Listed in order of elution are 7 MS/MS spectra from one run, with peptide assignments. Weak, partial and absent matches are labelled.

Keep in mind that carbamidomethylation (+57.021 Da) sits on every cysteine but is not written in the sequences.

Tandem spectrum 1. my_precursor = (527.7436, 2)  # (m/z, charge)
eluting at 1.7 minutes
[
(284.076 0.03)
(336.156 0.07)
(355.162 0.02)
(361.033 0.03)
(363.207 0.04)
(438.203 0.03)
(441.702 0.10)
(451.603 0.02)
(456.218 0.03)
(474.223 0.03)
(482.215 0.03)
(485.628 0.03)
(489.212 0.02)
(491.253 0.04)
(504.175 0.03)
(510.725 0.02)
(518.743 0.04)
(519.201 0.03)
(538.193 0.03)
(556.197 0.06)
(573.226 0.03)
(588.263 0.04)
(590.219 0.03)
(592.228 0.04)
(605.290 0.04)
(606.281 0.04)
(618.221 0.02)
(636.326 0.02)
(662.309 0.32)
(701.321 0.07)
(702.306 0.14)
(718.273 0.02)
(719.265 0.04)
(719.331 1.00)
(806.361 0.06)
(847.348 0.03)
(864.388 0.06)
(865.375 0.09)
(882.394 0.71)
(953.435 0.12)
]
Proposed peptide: TFSNENNTK (prob. 0.70) / TAGYTQEER (prob. 0.05) / anything else (prob. 0.25)
Neutral mass: 1053.473 Da
Fragment annotation under the best match: 336.156 b_3 | 518.743 precursor-18(2+) | 588.263 y_5-17 | 605.290 y_5 | 701.321 y_6-18 | 702.306 y_6-17 | 719.331 y_6 | 806.361 y_7 | 953.435 y_8

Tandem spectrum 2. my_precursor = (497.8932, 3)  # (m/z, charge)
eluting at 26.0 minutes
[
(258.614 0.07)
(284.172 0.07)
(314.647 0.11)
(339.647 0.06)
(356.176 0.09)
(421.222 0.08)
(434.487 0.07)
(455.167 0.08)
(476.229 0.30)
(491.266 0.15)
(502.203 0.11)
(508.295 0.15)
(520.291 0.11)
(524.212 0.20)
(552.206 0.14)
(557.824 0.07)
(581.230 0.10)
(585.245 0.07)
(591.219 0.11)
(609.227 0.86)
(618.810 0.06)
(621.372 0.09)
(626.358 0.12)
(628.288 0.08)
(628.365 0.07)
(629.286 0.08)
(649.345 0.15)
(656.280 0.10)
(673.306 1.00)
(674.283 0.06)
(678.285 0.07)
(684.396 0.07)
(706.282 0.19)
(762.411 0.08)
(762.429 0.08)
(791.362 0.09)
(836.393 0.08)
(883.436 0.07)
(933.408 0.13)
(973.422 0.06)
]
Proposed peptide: no confident match
Neutral mass: 1490.658 Da

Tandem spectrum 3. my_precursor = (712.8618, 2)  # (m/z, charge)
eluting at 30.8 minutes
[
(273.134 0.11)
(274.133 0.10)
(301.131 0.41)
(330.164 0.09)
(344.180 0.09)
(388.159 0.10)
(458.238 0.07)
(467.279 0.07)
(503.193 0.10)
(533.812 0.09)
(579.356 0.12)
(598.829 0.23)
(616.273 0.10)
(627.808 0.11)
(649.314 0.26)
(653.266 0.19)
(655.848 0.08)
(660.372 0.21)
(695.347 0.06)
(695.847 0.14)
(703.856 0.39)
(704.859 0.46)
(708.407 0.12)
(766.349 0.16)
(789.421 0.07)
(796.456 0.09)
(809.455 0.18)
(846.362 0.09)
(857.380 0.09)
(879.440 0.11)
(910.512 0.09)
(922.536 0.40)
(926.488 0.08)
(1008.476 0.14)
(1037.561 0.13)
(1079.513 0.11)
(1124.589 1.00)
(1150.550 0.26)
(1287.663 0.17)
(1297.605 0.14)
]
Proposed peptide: no peptide assigned
Neutral mass: 1423.709 Da

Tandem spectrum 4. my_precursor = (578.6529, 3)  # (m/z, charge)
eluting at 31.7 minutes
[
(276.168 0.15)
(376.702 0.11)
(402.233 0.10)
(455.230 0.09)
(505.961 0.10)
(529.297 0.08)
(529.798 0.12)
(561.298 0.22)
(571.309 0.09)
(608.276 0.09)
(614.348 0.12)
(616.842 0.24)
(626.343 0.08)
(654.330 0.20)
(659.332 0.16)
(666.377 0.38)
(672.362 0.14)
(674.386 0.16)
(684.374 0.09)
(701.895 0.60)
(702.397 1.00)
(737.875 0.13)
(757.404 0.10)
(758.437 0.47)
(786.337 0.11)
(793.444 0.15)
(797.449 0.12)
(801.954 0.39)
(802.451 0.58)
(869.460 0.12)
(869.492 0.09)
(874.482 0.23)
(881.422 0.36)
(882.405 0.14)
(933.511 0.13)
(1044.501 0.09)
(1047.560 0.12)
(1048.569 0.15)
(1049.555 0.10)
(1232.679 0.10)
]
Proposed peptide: none found
Neutral mass: 1732.937 Da

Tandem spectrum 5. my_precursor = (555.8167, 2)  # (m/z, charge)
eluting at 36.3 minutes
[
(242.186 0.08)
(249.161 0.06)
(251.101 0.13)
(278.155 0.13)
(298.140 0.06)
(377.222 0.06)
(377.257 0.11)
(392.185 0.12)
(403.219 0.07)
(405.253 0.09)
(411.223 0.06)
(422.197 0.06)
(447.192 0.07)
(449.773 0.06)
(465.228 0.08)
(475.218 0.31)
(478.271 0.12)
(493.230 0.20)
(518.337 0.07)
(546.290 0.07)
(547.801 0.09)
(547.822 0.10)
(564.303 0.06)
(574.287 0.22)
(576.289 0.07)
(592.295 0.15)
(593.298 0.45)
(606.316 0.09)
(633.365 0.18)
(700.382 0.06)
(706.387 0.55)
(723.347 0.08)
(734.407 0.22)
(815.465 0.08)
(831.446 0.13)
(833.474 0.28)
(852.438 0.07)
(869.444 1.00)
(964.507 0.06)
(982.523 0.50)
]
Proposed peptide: KLYVDTIMK (prob. 0.80) / anything else (prob. 0.20)
Neutral mass: 1109.619 Da
Fragment annotation: 242.186 b_2 | 278.155 y_2 | 377.257 a_3 | 405.253 b_3 | 706.387 y_6 | 815.465 b_7-18 | 833.474 b_7 | 869.444 y_7 | 964.507 b_8 | 982.523 y_8

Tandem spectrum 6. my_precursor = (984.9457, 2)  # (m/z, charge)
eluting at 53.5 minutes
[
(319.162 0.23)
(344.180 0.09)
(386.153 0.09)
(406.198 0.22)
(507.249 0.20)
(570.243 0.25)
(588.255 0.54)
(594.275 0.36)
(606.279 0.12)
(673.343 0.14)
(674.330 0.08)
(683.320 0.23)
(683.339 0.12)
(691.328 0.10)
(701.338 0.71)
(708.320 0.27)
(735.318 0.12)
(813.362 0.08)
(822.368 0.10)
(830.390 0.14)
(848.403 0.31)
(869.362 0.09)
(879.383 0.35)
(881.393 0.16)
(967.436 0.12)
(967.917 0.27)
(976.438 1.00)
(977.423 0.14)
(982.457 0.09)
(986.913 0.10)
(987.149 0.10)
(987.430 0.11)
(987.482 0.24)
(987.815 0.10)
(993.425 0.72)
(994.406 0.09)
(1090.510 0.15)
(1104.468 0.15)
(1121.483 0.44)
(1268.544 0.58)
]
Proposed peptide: unknown
Neutral mass: 1967.877 Da

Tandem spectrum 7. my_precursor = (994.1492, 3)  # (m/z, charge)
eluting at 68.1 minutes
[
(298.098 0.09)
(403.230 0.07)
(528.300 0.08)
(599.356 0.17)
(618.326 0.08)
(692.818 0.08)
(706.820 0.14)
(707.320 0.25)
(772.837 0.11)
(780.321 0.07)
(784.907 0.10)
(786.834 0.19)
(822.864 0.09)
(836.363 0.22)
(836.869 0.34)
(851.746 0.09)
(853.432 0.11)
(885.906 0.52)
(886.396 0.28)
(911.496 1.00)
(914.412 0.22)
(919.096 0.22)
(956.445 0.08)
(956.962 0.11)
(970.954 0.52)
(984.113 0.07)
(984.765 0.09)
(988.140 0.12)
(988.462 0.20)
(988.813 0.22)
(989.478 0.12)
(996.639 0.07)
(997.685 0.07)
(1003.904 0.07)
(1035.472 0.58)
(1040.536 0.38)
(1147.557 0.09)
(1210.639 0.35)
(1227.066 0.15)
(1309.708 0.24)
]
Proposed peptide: unidentified
Neutral mass: 2979.426 Da

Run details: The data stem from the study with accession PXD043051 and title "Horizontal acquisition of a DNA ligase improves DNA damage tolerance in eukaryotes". Species: Adineta vaga. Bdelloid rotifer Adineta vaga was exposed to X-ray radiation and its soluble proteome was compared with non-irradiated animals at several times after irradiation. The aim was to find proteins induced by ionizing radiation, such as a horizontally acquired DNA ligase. The sample: material: whole animal soluble protein extract. Enzyme used for proteolysis: trypsin. Instrument: timsTOF Pro.